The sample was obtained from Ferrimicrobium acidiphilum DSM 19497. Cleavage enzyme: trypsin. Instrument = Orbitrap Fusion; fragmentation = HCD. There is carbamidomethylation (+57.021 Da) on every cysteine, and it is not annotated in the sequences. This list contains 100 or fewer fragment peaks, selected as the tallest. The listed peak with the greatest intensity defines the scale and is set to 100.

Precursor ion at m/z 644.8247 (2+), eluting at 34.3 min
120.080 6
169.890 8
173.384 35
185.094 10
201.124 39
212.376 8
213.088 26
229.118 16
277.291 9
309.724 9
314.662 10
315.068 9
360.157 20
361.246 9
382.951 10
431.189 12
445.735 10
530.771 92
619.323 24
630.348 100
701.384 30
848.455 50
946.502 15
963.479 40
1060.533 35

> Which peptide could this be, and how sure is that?
DIPDFAPGDTLK
Reliability: confident, 99%
Other possibilities: nothing close

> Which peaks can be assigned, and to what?
361.25 y3, 630.35 y6, 701.38 y7, 848.46 y8, 963.48 y9, 1060.53 y10, 530.77 y10^2+, 229.12 b2, 201.12 a2, 185.09 internal PD-28, 213.09 internal PD, 360.16 internal PDF, 120.08 imm. F

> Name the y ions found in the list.
y3, y6, y7, y8, y9 and y10.

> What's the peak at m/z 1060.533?
The annotation at m/z 1060.533 is y10, which stands for the last 10 residues (PDFAPGDTLK), charge 1+.

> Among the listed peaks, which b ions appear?
b2.